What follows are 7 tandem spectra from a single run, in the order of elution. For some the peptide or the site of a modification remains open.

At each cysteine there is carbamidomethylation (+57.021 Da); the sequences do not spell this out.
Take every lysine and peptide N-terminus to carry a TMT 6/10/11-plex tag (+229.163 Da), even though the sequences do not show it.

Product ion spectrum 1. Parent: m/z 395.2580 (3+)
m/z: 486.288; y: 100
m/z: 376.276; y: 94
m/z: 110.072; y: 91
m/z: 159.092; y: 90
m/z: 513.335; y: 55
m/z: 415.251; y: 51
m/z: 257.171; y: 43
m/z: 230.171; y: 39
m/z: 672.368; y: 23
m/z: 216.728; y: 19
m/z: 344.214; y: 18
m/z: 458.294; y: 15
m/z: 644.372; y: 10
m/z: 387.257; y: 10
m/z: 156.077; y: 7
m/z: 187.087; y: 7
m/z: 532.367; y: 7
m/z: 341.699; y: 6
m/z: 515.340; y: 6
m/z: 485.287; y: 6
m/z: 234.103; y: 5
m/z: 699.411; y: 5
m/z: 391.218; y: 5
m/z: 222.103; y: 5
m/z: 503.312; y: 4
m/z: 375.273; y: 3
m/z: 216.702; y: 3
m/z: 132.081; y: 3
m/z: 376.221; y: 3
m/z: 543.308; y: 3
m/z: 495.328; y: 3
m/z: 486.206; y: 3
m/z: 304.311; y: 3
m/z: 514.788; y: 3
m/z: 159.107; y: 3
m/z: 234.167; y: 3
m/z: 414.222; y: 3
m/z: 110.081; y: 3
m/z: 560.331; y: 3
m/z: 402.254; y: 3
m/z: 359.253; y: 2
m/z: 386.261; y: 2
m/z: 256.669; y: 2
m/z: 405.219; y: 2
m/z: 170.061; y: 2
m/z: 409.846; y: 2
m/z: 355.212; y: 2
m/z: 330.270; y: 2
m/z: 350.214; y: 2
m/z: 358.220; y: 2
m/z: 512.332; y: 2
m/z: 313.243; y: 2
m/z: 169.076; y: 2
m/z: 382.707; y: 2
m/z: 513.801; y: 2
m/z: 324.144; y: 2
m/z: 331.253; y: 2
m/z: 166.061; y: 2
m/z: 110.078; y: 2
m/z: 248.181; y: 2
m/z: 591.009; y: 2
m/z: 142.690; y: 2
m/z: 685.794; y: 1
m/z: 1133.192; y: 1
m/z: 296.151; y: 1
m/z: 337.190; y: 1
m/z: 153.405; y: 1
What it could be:
1. TALHGVK [very low]
Interpreted peaks: 110.072 imm(H); 230.171 whole tag; 355.212 b5(2+); 359.253 y1-NH3; 376.276 y1; 402.254 b2; 515.340 b3; 532.367 y3

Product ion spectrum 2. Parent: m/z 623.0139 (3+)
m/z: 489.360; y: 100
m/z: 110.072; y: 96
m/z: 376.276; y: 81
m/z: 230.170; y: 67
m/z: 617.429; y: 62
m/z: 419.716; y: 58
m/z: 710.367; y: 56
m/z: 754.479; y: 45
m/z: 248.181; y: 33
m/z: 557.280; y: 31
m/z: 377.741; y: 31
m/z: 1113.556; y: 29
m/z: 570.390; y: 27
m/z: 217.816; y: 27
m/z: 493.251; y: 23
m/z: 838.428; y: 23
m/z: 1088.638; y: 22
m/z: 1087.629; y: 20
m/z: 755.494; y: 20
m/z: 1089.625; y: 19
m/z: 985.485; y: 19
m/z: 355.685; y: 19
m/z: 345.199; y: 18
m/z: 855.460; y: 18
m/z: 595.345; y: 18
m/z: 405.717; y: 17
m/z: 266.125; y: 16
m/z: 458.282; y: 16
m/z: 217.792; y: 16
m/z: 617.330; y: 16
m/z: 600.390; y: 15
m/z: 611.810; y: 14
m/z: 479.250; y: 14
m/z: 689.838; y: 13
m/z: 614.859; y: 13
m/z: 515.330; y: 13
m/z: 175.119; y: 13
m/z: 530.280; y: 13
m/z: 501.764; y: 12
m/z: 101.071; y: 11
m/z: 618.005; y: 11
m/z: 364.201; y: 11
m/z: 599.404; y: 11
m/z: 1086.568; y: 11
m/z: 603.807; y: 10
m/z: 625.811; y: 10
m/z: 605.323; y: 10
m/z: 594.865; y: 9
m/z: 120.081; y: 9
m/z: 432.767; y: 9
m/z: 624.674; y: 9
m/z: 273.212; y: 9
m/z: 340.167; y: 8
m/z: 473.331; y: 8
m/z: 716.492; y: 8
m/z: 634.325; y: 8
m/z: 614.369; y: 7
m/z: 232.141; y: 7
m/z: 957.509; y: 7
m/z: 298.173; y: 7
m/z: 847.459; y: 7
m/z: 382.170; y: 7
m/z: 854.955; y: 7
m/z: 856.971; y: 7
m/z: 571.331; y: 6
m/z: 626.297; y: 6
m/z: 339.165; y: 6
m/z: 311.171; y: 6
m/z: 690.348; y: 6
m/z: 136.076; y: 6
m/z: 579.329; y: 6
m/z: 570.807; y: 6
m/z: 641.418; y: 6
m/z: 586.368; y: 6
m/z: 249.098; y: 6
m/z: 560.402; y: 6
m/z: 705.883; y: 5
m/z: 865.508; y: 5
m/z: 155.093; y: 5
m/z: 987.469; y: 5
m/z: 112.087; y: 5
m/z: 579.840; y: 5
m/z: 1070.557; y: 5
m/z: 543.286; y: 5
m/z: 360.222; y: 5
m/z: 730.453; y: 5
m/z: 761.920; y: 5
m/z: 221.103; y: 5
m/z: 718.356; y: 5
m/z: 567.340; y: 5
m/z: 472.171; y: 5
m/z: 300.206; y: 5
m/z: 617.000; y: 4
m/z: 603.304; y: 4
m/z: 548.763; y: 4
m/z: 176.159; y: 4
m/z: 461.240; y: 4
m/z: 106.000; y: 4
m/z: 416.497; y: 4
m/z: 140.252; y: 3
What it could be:
1. DLHDQFQHQLK [high]
Mass error: +2.4 ppm
Order not fixed by the main ion series: none
Interpreted peaks: 101.071 imm(Q); 110.072 imm(H); 120.081 imm(F); 230.170 whole tag; 266.125 int(QH); 298.173 b3(2+); 345.199 b1; 355.685 b4(2+); 376.276 y1; 377.741 y4(2+); 419.716 b5(2+); 458.282 b2; 489.360 y2; 493.251 b6(2+); 548.763 b7-NH3(2+); 557.280 b7(2+); 567.340 a3; 579.329 y7(2+); 595.345 b3; 599.404 y3-H2O; 600.390 y3-NH3; 617.000 precursor-H2O(3+); 617.330 precursor-NH3(3+); 625.811 b8(2+); 689.838 b9(2+); 710.367 b4; 754.479 y4; 761.920 y10(2+); 838.428 b5; 865.508 y5-NH3; 985.485 b6; 1113.556 b7

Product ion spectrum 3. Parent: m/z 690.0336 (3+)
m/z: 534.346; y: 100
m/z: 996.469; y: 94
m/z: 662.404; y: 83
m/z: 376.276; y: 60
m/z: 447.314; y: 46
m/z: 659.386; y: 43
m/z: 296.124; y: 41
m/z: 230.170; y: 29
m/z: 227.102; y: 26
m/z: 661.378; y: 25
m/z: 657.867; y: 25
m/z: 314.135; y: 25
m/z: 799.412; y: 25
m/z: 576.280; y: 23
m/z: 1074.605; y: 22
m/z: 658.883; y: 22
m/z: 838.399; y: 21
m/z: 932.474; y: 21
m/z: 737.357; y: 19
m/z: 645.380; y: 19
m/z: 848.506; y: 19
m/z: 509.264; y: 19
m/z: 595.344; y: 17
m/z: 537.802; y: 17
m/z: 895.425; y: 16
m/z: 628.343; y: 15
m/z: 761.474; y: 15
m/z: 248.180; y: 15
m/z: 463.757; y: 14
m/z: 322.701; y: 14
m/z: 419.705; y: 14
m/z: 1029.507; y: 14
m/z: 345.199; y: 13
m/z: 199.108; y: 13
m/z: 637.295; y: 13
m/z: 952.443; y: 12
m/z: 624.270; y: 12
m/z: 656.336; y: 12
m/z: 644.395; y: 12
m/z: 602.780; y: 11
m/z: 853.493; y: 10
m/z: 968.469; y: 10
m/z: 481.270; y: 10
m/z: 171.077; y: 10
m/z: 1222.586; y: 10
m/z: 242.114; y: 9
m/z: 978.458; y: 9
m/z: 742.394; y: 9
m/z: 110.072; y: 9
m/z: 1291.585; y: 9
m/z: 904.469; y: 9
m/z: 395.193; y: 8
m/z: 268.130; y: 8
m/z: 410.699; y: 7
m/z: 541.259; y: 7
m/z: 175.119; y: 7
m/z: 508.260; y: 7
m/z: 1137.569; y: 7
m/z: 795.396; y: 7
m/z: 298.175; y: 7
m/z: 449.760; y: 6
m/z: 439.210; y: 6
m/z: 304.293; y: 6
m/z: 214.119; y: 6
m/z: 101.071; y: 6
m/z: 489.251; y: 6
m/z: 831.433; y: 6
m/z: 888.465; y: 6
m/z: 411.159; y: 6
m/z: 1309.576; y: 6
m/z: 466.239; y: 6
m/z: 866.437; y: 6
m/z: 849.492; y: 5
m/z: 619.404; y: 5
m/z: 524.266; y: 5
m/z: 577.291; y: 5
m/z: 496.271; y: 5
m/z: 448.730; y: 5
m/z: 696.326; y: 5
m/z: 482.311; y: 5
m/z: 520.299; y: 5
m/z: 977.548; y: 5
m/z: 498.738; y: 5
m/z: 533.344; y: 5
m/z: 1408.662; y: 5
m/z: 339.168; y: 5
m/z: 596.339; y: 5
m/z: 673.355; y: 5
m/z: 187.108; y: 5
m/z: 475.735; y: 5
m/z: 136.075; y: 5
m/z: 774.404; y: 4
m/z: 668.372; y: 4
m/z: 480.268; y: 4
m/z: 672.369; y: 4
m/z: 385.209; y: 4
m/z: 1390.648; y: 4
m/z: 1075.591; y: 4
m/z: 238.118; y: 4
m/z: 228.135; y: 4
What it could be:
1. HEVPPHIYAVTEGAYR [fairly high]
Mass error: +2.4 ppm
Order not fixed by the main ion series: H1-E2, P4-H6, T11-E12, G13-Y15
Interpreted peaks: 110.072 imm(H); 136.075 imm(Y); 175.119 y1; 230.170 whole tag; 298.175 b3(2+); 463.757 b6(2+); 466.239 y4; 496.271 b2; 520.299 b7(2+); 595.344 b3; 628.343 b9-H2O(2+); 696.326 y6; 795.396 y7; 866.437 y8; 1029.507 y9
Another precursor seems to contribute: SCM[Oxidation]LTGTPESVQSAK (3+), giving 376.276 y1; 447.314 y2; 534.346 y3; 624.270 b3; 662.404 y4; 737.357 b4; 761.474 y5; 838.399 b5; 848.506 y6; 895.425 b6; 977.548 y7; 996.469 b7; 1074.605 y8; 1408.662 b11

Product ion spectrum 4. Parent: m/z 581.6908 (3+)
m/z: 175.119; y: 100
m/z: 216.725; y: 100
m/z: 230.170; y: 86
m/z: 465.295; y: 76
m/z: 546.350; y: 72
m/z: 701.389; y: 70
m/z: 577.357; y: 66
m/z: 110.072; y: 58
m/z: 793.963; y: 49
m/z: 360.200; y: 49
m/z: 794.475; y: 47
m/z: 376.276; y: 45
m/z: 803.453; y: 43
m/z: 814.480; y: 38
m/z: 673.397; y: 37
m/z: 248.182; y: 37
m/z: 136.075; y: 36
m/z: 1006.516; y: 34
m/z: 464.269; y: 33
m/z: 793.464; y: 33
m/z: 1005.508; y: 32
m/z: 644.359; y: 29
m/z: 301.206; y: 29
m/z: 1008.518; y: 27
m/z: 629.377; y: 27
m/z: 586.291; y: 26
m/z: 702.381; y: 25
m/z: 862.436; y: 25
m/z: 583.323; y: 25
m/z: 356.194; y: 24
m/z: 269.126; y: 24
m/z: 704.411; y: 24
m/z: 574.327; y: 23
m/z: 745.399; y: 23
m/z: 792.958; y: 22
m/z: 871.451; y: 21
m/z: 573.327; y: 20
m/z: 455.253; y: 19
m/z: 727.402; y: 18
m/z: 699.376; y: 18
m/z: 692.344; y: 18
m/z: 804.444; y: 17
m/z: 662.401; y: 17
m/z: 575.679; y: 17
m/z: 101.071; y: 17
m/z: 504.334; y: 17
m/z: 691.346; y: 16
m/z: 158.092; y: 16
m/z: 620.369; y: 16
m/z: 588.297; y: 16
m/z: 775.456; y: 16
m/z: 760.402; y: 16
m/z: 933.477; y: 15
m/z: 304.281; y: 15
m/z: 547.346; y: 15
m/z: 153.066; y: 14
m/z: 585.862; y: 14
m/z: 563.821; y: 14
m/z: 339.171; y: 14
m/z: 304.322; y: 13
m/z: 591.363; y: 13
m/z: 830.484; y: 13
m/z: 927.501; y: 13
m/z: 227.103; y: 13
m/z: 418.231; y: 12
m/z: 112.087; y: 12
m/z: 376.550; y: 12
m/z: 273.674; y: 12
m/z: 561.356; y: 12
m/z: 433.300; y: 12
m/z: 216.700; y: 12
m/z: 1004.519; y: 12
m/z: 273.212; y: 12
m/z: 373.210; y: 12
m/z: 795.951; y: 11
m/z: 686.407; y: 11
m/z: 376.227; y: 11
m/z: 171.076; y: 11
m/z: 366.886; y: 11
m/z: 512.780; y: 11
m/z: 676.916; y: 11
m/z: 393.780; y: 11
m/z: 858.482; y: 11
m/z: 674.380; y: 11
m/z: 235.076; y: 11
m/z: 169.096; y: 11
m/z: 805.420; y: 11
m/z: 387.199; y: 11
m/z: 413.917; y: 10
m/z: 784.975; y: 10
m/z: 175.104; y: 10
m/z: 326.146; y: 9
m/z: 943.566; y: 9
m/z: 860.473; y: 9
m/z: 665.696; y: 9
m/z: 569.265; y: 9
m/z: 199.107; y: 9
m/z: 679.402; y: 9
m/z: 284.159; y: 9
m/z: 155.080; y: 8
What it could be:
1. QKVDLQSLPTR [low]
Interpreted peaks: 101.071 imm(Q); 112.087 imm(R-NH3); 158.092 y1-NH3; 175.119 y1; 230.170 whole tag; 356.194 y3-NH3; 465.295 b4(2+); 573.327 y5; 575.679 precursor-H2O(3+); 577.357 b6-NH3(2+); 585.862 b6(2+); 620.369 b7-H2O(2+); 629.377 b7(2+); 676.916 b8-H2O(2+); 701.389 y6; 784.975 b10(2+); 814.480 y7
Another precursor seems to contribute: AYIPEGQR (2+), giving 360.200 y3; 464.269 b2; 586.291 y5; 699.376 y6; 803.453 b5; 860.473 b6; 862.436 y7

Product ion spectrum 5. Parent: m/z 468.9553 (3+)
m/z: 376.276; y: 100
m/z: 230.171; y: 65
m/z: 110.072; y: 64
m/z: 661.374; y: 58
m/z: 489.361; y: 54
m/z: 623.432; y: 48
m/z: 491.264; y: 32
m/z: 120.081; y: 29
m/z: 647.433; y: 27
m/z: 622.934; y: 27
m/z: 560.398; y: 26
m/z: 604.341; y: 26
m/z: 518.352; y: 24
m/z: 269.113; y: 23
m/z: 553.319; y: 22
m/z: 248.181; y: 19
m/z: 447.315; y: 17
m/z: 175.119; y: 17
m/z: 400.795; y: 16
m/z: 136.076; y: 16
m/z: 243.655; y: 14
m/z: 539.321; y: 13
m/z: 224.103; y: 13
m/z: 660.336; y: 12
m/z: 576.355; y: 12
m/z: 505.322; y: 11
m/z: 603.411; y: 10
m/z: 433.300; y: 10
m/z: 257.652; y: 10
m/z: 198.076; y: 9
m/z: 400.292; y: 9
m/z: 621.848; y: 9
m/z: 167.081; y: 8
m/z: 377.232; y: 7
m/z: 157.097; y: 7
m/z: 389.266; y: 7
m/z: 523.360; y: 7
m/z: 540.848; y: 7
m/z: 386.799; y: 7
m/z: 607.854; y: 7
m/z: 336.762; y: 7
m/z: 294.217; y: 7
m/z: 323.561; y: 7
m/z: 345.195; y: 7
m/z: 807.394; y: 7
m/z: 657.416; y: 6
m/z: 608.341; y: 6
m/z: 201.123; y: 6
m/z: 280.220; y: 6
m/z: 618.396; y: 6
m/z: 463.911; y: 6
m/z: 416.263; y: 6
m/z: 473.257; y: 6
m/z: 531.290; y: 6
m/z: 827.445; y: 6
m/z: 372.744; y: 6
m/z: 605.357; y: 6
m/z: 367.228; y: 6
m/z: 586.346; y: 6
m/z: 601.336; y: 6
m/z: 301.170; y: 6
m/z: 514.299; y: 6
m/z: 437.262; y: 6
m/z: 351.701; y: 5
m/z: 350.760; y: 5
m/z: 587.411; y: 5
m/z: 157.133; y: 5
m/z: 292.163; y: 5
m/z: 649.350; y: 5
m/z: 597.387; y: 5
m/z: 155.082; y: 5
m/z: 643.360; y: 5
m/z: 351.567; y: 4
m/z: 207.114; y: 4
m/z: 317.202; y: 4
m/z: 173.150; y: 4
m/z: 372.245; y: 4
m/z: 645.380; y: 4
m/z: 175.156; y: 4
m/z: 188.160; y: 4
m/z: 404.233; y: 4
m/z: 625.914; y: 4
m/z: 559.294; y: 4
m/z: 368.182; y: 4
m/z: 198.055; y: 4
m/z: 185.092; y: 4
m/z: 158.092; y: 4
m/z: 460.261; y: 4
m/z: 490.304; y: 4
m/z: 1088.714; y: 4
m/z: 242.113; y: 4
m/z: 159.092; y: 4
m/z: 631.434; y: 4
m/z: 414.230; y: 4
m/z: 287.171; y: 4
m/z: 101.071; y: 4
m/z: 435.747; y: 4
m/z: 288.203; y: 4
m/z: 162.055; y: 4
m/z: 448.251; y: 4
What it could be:
1. SSSLGPSALK [high]
Mass error: +3.6 ppm
Order not fixed by the main ion series: L4-G5
Interpreted peaks: 224.103 int(GPS-H2O); 230.171 whole tag; 242.113 int(GPS); 317.202 b1; 372.744 y5(2+); 376.276 y1; 404.233 b2; 473.257 b3-H2O; 489.361 y2; 491.264 b3; 560.398 y3; 586.346 b4-H2O; 643.360 b5-H2O; 647.433 y4; 661.374 b5; 827.445 b7-H2O
Another precursor seems to contribute: FHSFEDQLR (3+), giving 175.119 y1; 288.203 y2; 416.263 y3; 514.299 b2; 531.290 y4; 660.336 y5; 807.394 y6

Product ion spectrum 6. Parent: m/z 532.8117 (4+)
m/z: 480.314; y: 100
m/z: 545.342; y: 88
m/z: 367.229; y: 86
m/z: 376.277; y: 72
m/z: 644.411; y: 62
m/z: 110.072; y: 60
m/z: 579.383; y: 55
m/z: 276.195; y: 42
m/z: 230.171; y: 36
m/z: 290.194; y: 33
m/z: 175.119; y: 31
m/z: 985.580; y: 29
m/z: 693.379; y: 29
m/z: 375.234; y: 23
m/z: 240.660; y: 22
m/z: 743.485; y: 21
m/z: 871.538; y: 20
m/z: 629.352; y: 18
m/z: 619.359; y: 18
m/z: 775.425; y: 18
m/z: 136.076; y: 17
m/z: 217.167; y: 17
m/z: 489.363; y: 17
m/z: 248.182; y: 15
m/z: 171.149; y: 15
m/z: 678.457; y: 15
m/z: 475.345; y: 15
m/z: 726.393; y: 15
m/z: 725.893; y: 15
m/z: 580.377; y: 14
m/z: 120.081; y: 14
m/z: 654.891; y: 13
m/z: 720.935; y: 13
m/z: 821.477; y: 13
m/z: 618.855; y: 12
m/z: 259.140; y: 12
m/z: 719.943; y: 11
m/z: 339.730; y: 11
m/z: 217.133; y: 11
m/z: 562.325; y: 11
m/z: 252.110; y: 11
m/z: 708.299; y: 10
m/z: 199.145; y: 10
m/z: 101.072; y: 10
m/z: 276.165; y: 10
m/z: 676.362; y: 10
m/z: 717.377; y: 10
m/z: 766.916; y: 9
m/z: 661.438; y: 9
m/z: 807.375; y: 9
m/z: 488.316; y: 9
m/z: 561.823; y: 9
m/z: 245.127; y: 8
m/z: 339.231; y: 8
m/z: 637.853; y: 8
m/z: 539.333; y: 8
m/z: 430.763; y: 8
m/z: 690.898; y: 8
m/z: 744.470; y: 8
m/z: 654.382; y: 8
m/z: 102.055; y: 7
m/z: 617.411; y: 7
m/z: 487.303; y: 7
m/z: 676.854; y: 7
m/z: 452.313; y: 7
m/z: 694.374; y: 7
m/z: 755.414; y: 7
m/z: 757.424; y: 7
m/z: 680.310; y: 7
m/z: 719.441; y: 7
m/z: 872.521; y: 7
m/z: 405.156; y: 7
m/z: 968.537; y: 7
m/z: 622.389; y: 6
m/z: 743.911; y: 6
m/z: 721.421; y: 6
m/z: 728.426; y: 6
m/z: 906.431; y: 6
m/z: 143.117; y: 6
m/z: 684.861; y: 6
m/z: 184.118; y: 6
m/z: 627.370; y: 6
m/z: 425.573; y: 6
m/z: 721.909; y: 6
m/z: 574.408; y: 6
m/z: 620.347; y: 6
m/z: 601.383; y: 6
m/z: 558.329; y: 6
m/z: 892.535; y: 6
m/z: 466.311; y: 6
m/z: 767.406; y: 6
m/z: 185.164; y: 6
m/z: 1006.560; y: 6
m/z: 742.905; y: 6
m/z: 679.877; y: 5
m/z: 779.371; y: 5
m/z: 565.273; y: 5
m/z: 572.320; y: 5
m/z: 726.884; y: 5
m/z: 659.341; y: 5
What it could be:
1. HLVVVDNHNQVVGLVTR [high]
Mass error: +2.9 ppm
Order not fixed by the main ion series: none
Interpreted peaks: 101.072 imm(Q); 110.072 imm(H); 171.149 int(VV-CO); 175.119 y1; 184.118 b1(2+); 199.145 int(VV); 230.171 whole tag; 240.660 b2(2+); 252.110 int(NH); 259.140 y2-NH3; 276.165 y2; 290.194 b3(2+); 339.231 a1; 339.730 b4(2+); 367.229 b1; 375.234 y3; 452.313 a2; 480.314 b2; 488.316 y4; 545.342 y5; 561.823 y10(2+); 562.325 y10(2+) iso1; 572.320 b8(2+); 579.383 b3; 620.347 b9-H2O(2+); 629.352 b9(2+); 644.411 y6; 676.362 y12(2+); 678.457 b4; 684.861 b10-NH3(2+); 693.379 b10(2+); 717.377 y13-NH3(2+); 725.893 y13(2+); 726.393 y13(2+) iso1; 742.905 b11(2+); 743.485 y7; 766.916 y14-NH3(2+); 775.425 y14(2+); 871.538 y8; 892.535 b6; 985.580 y9

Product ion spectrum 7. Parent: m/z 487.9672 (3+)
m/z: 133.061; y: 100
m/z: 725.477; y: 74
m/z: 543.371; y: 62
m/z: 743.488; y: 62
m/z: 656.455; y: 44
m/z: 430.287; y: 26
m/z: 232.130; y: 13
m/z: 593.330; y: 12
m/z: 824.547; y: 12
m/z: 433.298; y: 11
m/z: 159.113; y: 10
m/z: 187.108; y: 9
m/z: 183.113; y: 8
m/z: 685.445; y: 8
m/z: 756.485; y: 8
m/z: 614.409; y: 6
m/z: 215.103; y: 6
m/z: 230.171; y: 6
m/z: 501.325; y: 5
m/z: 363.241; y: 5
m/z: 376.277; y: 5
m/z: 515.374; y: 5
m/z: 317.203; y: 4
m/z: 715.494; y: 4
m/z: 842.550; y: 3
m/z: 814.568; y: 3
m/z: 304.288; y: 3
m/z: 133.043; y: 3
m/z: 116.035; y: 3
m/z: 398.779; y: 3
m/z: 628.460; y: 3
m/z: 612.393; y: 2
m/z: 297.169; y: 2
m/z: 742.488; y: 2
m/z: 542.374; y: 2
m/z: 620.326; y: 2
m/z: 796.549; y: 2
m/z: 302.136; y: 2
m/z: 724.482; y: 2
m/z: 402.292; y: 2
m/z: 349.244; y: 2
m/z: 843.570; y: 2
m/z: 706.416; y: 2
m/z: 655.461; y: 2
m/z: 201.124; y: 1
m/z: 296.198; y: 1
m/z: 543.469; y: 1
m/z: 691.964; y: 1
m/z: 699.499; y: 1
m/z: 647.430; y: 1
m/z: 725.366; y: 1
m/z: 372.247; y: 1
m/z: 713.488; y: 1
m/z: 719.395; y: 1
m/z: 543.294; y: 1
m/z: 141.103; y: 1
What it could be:
1. SALIAALCGK [fairly high]
Mass error: +0.5 ppm
Order not fixed by the main ion series: A2-L3
Interpreted peaks: 133.043 imm(C(cam)); 230.171 whole tag; 297.169 y3(2+); 317.203 b1; 376.277 y1; 433.298 y2; 501.325 b3; 593.330 y3; 614.409 b4; 685.445 b5; 706.416 y4; 756.485 b6

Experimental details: The biological source of the sample is Rattus norvegicus. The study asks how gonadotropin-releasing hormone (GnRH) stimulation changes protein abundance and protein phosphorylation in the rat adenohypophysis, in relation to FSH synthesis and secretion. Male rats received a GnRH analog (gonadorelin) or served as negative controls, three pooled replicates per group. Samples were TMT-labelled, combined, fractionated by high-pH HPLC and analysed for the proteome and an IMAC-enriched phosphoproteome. enzyme=trypsin. Spectra were recorded on Q Exactive HF using HCD fragmentation.